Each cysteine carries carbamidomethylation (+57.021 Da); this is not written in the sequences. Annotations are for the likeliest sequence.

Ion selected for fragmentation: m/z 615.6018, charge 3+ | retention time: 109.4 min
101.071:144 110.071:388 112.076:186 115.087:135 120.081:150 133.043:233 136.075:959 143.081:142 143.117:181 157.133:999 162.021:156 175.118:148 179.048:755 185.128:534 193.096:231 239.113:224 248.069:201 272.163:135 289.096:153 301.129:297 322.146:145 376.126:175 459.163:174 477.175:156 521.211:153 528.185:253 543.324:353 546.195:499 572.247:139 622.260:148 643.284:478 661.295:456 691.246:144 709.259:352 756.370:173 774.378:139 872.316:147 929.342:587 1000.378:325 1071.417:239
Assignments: 179.048: y1, 546.195: y4, 709.259: y5, 872.316: y6, 929.342: y7, 1000.378: y8, 1071.417: y9, 643.284: y11 2+, 185.128: b2, 272.163: b3, 661.295: b6, 774.378: b7, 528.185: y4-H2O, 691.246: y5-H2O, 756.370: b7-H2O, 157.133: a2, 115.087: int AA-CO, 143.081: int AA, 239.113: int HT, 248.069: int SC, 289.096: int CQ, 301.129: int YH, 376.126: int SCQ, 477.175: int SCQT, 521.211: int GYYH, 101.071: imm. Q, 110.071: imm. H, 133.043: imm. C(cam), 136.075: imm. Y
Best match: ALSCQTLAAGYYHTEC
ID confidence: 99%
Competing matches: none
Mods: only the fixed ones | Theoretical neutral mass: 1843.7869 Da | Bond coverage: 11 of 15 | Source protein: Mucin-2 (MUC2, Q02817) | Residues: 781-796 | Organism: Homo sapiens | Stretches of unproven order: A1-L2, C4-Q5, H13-E15

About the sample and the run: Species of origin: Homo sapiens. Proteomes of microdissected cells from formalin-fixed paraffin-embedded human colorectal normal mucosa, adenoma and cancer were compared. The design supports comparison of disease groups across patients, with several runs per patient sample. Recorded for this sample: material: colorectal tissue, microdissected cells (FFPE); clinical group: normal mucosa. The method of fragmentation was HCD.